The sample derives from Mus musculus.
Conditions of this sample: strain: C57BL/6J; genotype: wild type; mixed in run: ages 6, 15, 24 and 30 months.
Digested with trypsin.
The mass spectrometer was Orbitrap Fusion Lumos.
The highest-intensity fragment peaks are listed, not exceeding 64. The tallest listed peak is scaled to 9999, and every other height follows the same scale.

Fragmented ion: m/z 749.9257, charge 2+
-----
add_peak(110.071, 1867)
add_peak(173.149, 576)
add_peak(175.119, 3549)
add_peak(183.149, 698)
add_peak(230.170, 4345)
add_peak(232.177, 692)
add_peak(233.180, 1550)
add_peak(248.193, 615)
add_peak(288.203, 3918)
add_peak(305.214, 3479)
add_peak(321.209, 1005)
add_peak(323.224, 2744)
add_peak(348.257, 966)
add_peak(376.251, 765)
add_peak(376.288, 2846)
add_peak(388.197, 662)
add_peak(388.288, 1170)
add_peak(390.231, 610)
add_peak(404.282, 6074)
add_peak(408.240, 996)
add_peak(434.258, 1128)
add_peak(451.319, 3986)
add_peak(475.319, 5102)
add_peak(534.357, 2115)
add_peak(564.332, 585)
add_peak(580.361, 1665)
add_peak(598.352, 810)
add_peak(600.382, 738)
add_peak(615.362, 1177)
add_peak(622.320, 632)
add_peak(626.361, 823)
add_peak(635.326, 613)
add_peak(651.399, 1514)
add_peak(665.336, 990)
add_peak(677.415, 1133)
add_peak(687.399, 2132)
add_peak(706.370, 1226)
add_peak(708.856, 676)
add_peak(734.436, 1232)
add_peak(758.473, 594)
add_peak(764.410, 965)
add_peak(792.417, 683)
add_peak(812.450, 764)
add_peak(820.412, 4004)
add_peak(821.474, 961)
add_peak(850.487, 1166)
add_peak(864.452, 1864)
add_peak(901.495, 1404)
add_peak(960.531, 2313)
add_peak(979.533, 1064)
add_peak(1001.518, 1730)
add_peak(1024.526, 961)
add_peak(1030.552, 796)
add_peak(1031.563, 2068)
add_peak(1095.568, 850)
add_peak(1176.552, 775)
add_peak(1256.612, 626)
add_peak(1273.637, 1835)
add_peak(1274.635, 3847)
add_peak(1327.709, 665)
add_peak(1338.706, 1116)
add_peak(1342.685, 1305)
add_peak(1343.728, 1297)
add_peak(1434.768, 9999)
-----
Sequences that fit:
- [TMTpro]-VAPDVDM[Oxidation]K[TMTpro] (confidence 99%)
Mods: a TMTpro tag on the N-terminus, oxidation on M7 and a TMTpro tag on K8; Elemental formula: C53[13C]14H113N11[15N]4O20S; Calculated mass: 1497.8358 Da; Precursor mass error: +0.7 ppm; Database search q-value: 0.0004; Protein match: Aminoacylase-1 (Acy1, Q99JW2); Protein positions: 277-284; Observed mass: 1497.837 Da; Order not fixed by the main ion series: P3-D4, V5-D6
Marked peaks: 305.21: whole tag | 376.29: a(1) | 404.28: b(1) | 451.32: y(1) | 475.32: b(2) | 534.36: y(2)-CH4SO | 598.35: y(2) | 687.40: b(4) | 812.45: y(4) | 901.50: b(6) | 960.53: y(6)-CH4SO | 1024.53: y(6) | 1031.56: y(7)-CH4SO | 1095.57: y(7)